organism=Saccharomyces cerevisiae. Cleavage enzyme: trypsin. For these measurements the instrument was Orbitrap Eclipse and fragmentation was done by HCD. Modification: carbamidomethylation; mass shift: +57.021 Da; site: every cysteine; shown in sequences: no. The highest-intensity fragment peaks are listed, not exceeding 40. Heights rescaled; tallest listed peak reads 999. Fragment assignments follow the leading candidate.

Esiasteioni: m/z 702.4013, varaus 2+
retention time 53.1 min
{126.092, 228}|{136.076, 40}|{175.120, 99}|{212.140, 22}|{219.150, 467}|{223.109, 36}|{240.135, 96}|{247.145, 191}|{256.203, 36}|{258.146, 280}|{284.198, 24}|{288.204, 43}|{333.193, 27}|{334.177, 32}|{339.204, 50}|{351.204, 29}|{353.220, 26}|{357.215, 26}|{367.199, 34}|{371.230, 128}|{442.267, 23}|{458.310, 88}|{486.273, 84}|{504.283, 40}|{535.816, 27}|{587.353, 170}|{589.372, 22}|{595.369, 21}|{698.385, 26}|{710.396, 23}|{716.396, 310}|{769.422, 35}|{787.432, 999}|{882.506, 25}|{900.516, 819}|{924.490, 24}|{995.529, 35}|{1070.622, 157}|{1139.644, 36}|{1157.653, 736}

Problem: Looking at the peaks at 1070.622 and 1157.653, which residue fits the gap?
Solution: A gap of 87.031 fits serine (S), residue mass 87.032.

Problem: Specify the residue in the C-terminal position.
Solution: Arginine, symbol R.

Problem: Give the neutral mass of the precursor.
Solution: The value is 1402.788 Da, the product of (m/z − 1.00728) and 2.

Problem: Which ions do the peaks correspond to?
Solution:
175.120	y1 +R
288.204	y2 +I
458.310	y3 +K[+42.0106]
587.353	y4 +E
716.396	y5 +E
787.432	y6 +A
900.516	y7 +L
1070.622	y8 +K[+42.0106]
535.816	y8(2+)
1157.653	y9 +S
247.145	b2 +FV
334.177	b3 +S
504.283	b4 +K[+42.0106]
698.385	y5-H2O
769.422	y6-H2O
882.506	y7-H2O
1139.644	y9-H2O
486.273	b4-H2O
219.150	a2
240.135	internal SK[+42.0106]-H2O
256.203	internal K[+42.0106]L-CO
258.146	internal SK[+42.0106]
284.198	internal K[+42.0106]L
339.204	internal VSK[+42.0106]-H2O
353.220	internal SK[+42.0106]L-H2O
357.215	internal VSK[+42.0106]
371.230	internal SK[+42.0106]L
442.267	internal SK[+42.0106]LA
126.092	immonium K(ac)-NH3

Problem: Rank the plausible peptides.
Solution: FVSK[+42.0106]LAEEK[+42.0106]IR
Conf.: highly likely, 90%

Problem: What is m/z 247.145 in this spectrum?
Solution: m/z 247.145 corresponds to b2, i.e. the first 2 residues (FV), charge 1+.